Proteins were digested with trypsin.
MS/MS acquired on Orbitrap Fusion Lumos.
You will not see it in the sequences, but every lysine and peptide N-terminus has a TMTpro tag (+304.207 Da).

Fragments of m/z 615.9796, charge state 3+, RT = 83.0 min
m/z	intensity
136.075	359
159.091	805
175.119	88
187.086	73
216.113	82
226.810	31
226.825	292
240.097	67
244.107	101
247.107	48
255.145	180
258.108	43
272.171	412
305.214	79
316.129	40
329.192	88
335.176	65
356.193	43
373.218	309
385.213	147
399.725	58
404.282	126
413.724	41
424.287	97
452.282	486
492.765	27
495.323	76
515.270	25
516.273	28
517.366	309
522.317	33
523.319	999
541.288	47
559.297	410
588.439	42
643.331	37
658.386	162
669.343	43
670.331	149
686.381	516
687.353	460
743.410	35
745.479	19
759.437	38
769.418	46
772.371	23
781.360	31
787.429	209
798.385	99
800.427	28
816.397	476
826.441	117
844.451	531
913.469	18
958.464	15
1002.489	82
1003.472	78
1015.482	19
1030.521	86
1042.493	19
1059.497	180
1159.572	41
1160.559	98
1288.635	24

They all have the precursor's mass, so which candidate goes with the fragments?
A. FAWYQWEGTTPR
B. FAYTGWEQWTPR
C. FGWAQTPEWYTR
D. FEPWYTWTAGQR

B; FAYTGWEQWTPR. Number of matched b and y ions: 5 for A, 14 for B, 2 for C and 2 for D.

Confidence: 99%
Assignments: y1 at 175.119, y2 at 272.171, y3 at 373.218, y4 at 559.297, y5 at 687.353, y6 at 816.397, y8 at 1059.497, b1 at 452.282, b2 at 523.319, b3 at 686.381, b4 at 787.429, b5 at 844.451, b6 at 1030.521, b7 at 1159.572, y2-NH3 at 255.145, y3-NH3 at 356.193, y4-H2O at 541.288, y5-H2O at 669.343, y5-NH3 at 670.331, y5-H2O++ at 335.176, y6-H2O at 798.385, b4-H2O at 769.418, b5-H2O at 826.441, a1 at 424.287, a2 at 495.323, a3 at 658.386, a4 at 759.437, internal-GW-CO at 216.113, internal-EQ-H2O at 240.097, internal-GW at 244.107, internal-EQ at 258.108, internal-WE at 316.129, Imm-Y at 136.075, Imm-W at 159.091, tag ion at 305.214